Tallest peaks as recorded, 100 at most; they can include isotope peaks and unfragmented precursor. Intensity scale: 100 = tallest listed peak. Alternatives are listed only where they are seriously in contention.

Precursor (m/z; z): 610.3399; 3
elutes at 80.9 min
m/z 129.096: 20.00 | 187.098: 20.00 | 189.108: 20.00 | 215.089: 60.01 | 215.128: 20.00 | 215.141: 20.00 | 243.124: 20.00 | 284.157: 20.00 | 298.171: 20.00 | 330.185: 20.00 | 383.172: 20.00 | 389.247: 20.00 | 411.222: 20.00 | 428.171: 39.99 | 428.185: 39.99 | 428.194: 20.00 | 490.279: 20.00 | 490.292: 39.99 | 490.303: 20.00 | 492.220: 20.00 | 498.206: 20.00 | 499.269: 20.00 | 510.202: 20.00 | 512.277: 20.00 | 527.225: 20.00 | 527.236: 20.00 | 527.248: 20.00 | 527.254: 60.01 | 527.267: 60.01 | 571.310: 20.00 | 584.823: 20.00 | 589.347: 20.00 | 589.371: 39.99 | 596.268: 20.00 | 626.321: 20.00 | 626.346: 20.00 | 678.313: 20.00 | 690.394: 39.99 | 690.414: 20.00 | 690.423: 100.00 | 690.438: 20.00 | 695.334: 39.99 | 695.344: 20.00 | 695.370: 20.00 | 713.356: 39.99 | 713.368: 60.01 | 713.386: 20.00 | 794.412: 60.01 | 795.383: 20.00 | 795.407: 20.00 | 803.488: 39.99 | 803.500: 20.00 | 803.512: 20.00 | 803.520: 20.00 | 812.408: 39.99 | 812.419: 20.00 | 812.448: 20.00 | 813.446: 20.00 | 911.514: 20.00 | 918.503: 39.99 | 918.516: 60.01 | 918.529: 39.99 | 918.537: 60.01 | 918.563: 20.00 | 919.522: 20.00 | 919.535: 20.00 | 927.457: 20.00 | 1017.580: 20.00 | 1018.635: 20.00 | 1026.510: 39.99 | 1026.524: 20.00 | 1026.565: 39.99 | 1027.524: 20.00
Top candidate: VPTNDVSVVDLTVTLEK, probability 0.99
Share of listed intensity explained: 25%
Bond coverage: 11 of 16
Measured neutral mass: 1827.998 Da
Order not fixed by the main ion series: V1-T3, N4-D5, L15-K17
Ions assigned: y3 = 389.247, y4 = 490.292, y5 = 589.347, y6 = 690.394, y7 = 803.488, y8 = 918.516, y9 = 1017.580, b3 = 298.171, b5 = 527.248, b6 = 626.321, b7 = 713.356, b8 = 812.419, b10 = 1026.510, b7-H2O = 695.334, b8-H2O = 794.412, b8-NH3 = 795.383

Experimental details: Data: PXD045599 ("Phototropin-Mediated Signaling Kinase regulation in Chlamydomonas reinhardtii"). Sample from Chlamydomonas reinhardtii. Protein cleavage by trypsin. The mass spectrometer used for acquisition was TripleTOF 5600.